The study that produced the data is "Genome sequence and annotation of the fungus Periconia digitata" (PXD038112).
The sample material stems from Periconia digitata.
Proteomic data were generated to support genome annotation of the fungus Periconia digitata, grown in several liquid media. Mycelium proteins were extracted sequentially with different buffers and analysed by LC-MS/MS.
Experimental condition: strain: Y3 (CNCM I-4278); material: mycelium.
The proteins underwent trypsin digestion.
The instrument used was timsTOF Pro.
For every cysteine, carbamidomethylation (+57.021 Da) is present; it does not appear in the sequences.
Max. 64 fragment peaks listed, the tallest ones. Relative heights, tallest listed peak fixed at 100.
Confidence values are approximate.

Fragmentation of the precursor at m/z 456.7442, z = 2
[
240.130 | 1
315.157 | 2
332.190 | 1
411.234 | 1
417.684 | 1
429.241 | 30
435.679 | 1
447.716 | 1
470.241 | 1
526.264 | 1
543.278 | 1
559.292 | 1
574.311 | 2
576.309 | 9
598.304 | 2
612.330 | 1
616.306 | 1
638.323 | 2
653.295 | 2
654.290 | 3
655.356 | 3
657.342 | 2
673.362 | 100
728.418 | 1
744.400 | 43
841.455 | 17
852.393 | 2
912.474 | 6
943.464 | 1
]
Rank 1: APAPFPQGK
ID confidence: 99%
Not ruled out: none
PTMs: none
Calculated monoisotopic mass: 911.4865 Da
Precursor error: -13.9 ppm
Source protein: 60S ribosomal protein L8 (PDIGIT_LOCUS3758, A0A9W4U784)
Species: Periconia digitata
Termini: one end was not made by the enzyme
Residues the ladder does not order: Q7-K9
Peak identities: b3 (240.130), y3 (332.190), y4-H2O (411.234), y4 (429.241), y5 (576.309), int PAPFPQ (638.323), y6 (673.362), y7 (744.400), y8 (841.455)